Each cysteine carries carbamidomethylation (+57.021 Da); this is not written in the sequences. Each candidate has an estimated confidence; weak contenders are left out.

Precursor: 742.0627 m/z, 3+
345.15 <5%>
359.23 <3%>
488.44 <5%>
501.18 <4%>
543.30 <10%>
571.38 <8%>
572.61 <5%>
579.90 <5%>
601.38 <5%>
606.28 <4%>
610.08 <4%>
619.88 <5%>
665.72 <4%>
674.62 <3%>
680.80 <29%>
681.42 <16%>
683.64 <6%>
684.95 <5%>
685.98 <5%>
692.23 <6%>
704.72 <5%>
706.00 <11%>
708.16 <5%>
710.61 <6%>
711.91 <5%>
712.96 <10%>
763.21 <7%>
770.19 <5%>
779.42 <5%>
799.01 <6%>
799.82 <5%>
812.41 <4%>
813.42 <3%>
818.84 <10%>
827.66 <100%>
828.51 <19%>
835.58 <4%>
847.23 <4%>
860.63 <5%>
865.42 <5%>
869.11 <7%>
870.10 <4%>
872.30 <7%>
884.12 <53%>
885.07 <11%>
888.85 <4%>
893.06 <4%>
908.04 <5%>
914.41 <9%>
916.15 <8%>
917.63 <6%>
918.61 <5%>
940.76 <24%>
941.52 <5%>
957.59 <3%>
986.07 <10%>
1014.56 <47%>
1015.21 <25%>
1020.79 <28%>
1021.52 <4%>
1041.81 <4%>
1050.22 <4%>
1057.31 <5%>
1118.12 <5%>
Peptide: LACLIGVEGGHSLDNSLSILR
Estimated confidence: 0.99
Modified residues: only the fixed ones; Share of listed intensity explained: 48%; Cleavages seen: 10 of 20; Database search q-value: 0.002; From protein: Dipeptidase 2 (DPEP2, Q9H4A9); Position in protein: 181-201; Residues whose order the peaks leave open: L1-A2, V7-E8, G9-L13, N15-S16, S18-R21
Peaks accounted for: 488.44 = y4 | 601.38 = y5 | 917.63 = y8 | 684.95 = y13(2+) | 799.01 = y15(2+) | 827.66 = y16(2+) | 884.12 = y17(2+) | 940.76 = y18(2+) | 1020.79 = y19(2+) | 680.80 = y19(3+) | 345.15 = b3 | 571.38 = b5 | 711.91 = b14(2+) | 812.41 = b16(2+) | 869.11 = b17(2+) | 543.30 = a5 | 818.84 = y16-18(2+) or y16-17(2+)

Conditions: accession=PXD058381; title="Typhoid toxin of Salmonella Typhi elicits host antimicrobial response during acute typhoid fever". Taxon: Homo sapiens. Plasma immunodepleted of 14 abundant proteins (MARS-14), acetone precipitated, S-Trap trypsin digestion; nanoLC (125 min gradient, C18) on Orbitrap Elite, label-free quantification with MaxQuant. Sample details: material: blood plasma, immunodepleted of 14 abundant proteins. The digesting enzyme was trypsin. The instrument in this experiment was LTQ Orbitrap Elite; ions were fragmented by CID. Fragment masses are of low resolution, good to about 0.5 m/z.